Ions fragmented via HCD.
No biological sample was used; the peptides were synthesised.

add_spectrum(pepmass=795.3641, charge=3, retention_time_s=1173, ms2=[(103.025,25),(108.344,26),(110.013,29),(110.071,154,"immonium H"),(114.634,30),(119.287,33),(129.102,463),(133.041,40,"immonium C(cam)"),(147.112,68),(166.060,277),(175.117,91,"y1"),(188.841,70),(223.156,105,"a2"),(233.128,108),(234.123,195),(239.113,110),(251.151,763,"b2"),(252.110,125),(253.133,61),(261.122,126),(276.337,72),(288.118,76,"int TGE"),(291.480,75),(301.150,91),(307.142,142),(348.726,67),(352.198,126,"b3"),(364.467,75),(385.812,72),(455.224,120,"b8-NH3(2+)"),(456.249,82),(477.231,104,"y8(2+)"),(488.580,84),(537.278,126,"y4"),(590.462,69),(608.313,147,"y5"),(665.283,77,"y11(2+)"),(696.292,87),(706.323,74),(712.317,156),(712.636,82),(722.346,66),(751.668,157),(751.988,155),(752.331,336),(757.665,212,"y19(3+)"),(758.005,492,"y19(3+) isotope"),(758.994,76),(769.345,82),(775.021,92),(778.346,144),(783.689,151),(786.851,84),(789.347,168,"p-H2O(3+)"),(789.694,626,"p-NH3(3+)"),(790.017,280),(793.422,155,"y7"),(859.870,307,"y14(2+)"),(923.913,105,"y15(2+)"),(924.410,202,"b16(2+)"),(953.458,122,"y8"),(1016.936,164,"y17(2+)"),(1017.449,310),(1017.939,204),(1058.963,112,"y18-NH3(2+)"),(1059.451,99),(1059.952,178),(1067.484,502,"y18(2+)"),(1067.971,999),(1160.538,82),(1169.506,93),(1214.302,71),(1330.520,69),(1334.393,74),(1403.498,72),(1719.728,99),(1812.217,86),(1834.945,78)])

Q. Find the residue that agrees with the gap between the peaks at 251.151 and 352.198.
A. Delta = 101.047; match: threonine (T) (residue mass 101.048).

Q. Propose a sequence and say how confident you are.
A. IHTGEKPYEC[Carbamidomethyl]SEC[Carbamidomethyl]GKAFSQR [99%]